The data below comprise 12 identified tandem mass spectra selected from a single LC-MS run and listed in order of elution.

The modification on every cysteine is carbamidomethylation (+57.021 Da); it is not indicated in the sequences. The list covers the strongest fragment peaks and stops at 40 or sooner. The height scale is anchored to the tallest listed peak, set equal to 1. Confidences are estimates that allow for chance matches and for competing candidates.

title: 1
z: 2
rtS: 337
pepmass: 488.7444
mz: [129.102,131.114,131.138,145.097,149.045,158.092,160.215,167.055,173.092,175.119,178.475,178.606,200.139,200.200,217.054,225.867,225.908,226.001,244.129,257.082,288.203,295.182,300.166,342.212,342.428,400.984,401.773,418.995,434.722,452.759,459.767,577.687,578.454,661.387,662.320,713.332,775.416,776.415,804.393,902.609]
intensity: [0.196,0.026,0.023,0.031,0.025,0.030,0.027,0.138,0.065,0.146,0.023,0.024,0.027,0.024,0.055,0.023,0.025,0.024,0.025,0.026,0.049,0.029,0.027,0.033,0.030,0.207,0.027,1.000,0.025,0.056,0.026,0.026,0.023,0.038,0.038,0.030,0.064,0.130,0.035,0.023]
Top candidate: TAAASSGNAAR
ID confidence: good, 90%
Competing matches: none found
Formula: C37H65N15O16 | Bonds covered: 4 of 10
Assignments:
mz,ion
175.119,y1 +R
662.320,y7
804.393,y9 +AA
173.092,b2 +TA
244.129,b3 +A
158.092,y1-NH3
300.166,y3-NH3
145.097,a2

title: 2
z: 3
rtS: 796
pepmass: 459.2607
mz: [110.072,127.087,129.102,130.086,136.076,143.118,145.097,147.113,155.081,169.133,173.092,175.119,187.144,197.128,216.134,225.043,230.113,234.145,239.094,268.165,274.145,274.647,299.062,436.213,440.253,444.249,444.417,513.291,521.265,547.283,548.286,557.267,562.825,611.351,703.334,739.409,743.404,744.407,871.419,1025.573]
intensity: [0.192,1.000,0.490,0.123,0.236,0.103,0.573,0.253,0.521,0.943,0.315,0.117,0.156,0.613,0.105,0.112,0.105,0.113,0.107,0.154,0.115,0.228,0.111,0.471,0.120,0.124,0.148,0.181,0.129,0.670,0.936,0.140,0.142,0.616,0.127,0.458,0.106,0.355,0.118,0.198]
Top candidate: GPPVASKPSHLASK
ID confidence: good, 90%
Competing matches: none found
Formula: C61H102N18O18 | Bonds covered: 7 of 13
Assignments:
mz,ion
147.113,y1 +K
234.145,y2 +S
739.409,y7
1025.573,y10 +ASK
513.291,y10++
562.825,y11++ +V
611.351,y12++ +P
440.253,y13+++ +P
155.081,b2 +GP
129.102,y1-H2O
130.086,y1-NH3
216.134,y2-H2O
127.087,a2
268.165,PVA internal
110.072,immonium H

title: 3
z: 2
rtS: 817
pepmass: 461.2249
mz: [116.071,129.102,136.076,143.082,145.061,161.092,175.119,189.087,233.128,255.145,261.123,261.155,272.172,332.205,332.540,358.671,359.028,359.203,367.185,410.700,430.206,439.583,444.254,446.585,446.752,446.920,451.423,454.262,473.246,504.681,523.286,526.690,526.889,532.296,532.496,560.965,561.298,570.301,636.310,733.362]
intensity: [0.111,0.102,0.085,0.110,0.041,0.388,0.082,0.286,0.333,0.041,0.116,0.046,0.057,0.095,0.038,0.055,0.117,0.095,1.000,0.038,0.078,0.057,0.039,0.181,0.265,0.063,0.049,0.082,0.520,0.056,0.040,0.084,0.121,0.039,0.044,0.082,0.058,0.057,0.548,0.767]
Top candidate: TSPYNSPR
ID confidence: firm, 99%
Competing matches: none found
Formula: C39H60N12O14 | Bonds covered: 7 of 7
Assignments:
mz,ion
175.119,y1 +R
272.172,y2 +P
359.203,y3 +S
473.246,y4 +N
636.310,y5 +Y
733.362,y6 +P
367.185,y6++
410.700,y7++ +S
189.087,b2 +TS
255.145,y2-NH3
358.671,y6-NH3++
161.092,a2
233.128,PY-CO internal
261.123,PY internal
136.076,immonium Y

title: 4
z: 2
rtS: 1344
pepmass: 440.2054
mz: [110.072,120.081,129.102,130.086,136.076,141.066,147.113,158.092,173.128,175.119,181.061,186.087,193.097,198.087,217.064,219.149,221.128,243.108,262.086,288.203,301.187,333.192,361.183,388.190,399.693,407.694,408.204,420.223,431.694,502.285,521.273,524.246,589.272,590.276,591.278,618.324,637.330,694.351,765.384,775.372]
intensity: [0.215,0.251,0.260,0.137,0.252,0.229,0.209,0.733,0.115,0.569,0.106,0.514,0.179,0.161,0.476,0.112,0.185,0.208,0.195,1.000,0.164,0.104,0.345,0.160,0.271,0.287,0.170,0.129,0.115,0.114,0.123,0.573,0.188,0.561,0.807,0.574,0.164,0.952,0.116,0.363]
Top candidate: M(ox)NPTSWK
ID confidence: good, 90%
Competing matches: none found
Formula: C38H58N10O12S | Bonds covered: 5 of 6
Assignments:
mz,ion
147.113,y1 +K
333.192,y2 +W
420.223,y3 +S
521.273,y4 +T
618.324,y5 +P
262.086,b2 +M(ox)N
129.102,y1-H2O
130.086,y1-NH3
198.087,b2-CH4SO
408.204,precursor-CH4SO++
431.694,precursor-NH3++
Probable co-eluting peptide: NAGLYGER, charge 2, m/z 440.22; its peaks: y1 175.119, b2 186.087, b3 243.108, y3 361.183, y4 524.246, y5 637.330, y6 694.351, y7 765.384

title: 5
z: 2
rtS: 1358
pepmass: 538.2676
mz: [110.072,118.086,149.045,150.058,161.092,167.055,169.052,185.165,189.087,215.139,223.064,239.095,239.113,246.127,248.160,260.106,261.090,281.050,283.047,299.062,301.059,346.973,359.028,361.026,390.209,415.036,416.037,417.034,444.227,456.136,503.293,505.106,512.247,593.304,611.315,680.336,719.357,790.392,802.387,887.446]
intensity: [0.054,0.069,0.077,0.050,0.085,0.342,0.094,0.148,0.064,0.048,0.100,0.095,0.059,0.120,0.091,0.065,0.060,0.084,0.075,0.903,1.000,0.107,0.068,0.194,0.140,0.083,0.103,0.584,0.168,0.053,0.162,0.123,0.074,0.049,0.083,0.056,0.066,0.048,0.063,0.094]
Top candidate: TSPANLEDTK
ID confidence: good, 90%
Competing matches: none found
Formula: C44H74N12O19 | Bonds covered: 4 of 9
Assignments:
mz,ion
248.160,y2 +TK
719.357,y6
790.392,y7 +A
887.446,y8 +P
444.227,y8++
189.087,b2 +TS
161.092,a2

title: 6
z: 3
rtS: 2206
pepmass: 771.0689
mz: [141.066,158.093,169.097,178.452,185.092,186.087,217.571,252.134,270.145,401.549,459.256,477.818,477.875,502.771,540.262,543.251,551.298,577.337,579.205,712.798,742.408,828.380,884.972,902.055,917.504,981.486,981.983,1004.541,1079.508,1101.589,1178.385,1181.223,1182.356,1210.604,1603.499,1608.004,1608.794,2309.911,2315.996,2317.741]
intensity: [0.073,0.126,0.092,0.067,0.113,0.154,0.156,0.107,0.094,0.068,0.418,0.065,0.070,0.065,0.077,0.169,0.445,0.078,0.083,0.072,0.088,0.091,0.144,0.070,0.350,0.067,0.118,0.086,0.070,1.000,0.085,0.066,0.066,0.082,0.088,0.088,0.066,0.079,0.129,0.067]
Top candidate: NADK(gg)PSTPATLPSPATASTNKK
ID confidence: good, 90%
Competing matches: none found
Formula: C97H163N29O36 | Bonds covered: 6 of 21
Assignments:
mz,ion
917.504,y9
459.256,y9++
1004.541,y10 +S
502.771,y10++
1101.589,y11 +P
551.298,y11++
742.408,y15++
884.972,y18++ +PST
186.087,b2 +NA
543.251,b4 +DK(gg)
828.380,b7 +PST
1210.604,b11
1079.508,b10-H2O
540.262,b10-H2O++
158.093,a2
169.097,PA internal
185.092,PS internal
252.134,TPA-H2O internal
270.145,TPA internal

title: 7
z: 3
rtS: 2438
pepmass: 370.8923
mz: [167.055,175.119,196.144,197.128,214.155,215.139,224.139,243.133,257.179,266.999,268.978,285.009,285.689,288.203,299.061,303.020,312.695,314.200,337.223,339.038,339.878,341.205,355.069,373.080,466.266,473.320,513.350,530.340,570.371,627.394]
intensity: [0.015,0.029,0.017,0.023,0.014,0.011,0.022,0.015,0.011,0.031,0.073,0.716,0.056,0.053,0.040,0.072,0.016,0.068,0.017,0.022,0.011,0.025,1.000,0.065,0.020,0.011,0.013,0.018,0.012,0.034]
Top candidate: QLLEPK(gg)LR
ID confidence: good, 90%
Competing matches: none found
Formula: C49H87N15O14 | Bonds covered: 4 of 7
Assignments:
mz,ion
175.119,y1 +R
288.203,y2 +L
530.340,y3 +K(gg)
627.394,y4 +P
314.200,y4++
224.139,b2-H2O
337.223,b3-H2O
466.266,b4-H2O
214.155,a2

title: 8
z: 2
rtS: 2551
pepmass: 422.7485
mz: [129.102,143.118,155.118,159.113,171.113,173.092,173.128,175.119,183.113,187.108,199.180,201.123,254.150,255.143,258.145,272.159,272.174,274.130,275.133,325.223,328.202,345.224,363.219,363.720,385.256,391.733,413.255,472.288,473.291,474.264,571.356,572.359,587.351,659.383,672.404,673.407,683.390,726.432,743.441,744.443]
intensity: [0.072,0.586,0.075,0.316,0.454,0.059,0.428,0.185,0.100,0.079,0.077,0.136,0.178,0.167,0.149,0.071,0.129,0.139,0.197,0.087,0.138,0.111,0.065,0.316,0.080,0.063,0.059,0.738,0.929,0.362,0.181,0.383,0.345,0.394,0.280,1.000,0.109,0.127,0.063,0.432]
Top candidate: SGLIEAVR
ID confidence: good, 90%
Competing matches: none found
Formula: C36H65N11O12 | Bonds covered: 4 of 7
Assignments:
mz,ion
175.119,y1 +R
345.224,y3 +AV
474.264,y4 +E
587.351,y5 +I
258.145,b3 +SGL
328.202,y3-NH3

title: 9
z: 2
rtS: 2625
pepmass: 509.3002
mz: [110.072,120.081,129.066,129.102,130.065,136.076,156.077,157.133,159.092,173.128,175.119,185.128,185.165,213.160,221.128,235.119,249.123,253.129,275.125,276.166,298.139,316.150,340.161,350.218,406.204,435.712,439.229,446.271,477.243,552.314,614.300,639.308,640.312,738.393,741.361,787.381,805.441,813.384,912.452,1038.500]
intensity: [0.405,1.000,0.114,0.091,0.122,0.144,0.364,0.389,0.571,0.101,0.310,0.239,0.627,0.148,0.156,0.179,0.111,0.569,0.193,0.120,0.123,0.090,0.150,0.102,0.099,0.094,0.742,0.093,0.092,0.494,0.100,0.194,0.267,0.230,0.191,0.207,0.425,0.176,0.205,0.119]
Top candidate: VISTETIVR
ID confidence: good, 90%
Competing matches: none found
Formula: C44H80N12O15 | Bonds covered: 2 of 8
Assignments:
mz,ion
175.119,y1 +R
805.441,y7
213.160,b2 +VI
185.165,a2

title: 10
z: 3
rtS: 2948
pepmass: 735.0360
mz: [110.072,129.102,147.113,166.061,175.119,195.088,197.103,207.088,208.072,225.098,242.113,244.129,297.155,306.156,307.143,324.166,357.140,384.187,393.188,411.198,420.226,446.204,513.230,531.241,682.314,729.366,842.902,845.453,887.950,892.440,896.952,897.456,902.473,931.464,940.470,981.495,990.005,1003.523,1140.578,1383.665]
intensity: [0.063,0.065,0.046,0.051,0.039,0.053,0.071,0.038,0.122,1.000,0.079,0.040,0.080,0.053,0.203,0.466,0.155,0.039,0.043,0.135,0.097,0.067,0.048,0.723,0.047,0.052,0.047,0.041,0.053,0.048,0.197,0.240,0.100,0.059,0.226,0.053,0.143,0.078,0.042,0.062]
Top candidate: SHVSPAQLGADHTGPTQVLCK
ID confidence: firm, 99%
Competing matches: none found
Formula: C93H151N29O31S | Bonds covered: 12 of 20
Assignments:
mz,ion
147.113,y1 +K
307.143,y2 +C
420.226,y3 +L
845.453,y7
902.473,y8 +G
1003.523,y9 +T
1140.578,y10 +H
1383.665,y13 +GAD
896.952,y17++
940.470,y18++ +S
990.005,y19++ +V
225.098,b2 +SH
324.166,b3 +V
411.198,b4 +S
842.902,b17++
892.440,b18++ +V
129.102,y1-H2O
887.950,y17-H2O++
981.495,y19-NH3++
207.088,b2-H2O
306.156,b3-H2O
393.188,b4-H2O
931.464,b10-NH3
197.103,a2
729.366,precursor-NH3+++
297.155,PAQ internal
384.187,SPAQ internal
110.072,immonium H
897.456,y17++ 13C

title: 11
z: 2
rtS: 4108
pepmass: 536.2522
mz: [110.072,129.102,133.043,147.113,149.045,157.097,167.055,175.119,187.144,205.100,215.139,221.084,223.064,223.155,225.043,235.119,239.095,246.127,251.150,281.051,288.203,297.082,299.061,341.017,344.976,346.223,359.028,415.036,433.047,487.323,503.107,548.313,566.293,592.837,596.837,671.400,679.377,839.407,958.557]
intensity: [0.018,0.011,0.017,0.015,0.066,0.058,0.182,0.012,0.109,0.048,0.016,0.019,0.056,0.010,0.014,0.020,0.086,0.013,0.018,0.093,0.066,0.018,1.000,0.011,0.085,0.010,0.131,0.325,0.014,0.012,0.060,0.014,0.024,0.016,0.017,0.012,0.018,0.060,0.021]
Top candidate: TMCLYDIR
ID confidence: good, 90%
Competing matches: none found
Formula: C45H74N12O14S2 | Bonds covered: 5 of 7
Assignments:
mz,ion
175.119,y1 +R
288.203,y2 +I
566.293,y4 +YD
679.377,y5 +L
839.407,y6 +C
205.100,a2
133.043,immonium C(cam)

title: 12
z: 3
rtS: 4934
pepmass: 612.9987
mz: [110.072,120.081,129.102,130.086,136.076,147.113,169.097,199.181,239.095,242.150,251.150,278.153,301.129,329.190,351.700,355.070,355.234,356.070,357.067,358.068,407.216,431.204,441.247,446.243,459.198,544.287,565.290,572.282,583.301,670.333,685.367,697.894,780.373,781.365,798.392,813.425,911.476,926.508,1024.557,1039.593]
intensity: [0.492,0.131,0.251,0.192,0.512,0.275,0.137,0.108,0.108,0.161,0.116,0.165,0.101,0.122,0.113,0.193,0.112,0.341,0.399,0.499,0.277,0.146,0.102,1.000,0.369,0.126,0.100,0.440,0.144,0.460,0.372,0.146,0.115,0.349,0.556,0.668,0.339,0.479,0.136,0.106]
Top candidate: ASYHILQLLQSHPAMK
ID confidence: firm, 99%
Competing matches: none found
Formula: C83H133N23O22S | Bonds covered: 11 of 15
Assignments:
mz,ion
147.113,y1 +K
278.153,y2 +M
446.243,y4 +PA
583.301,y5 +H
670.333,y6 +S
798.392,y7 +Q
911.476,y8 +L
1024.557,y9 +L
459.198,b4
572.282,b5 +I
685.367,b6 +L
813.425,b7 +Q
407.216,b7++
926.508,b8 +L
1039.593,b9 +L
129.102,y1-H2O
130.086,y1-NH3
781.365,y7-NH3
431.204,a4
544.287,a5
169.097,PA internal
242.150,LQ internal
251.150,HI internal
301.129,YH internal
355.234,ILQ internal
110.072,immonium H
136.076,immonium Y

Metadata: Organism(s): Phaffia rhodozyma. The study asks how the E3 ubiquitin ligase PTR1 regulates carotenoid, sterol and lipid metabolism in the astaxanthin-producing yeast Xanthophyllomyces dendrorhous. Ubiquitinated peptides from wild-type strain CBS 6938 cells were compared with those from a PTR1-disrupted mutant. The enzyme used for digestion was trypsin. MS2 spectra: HCD, acquired on Q Exactive HF-X.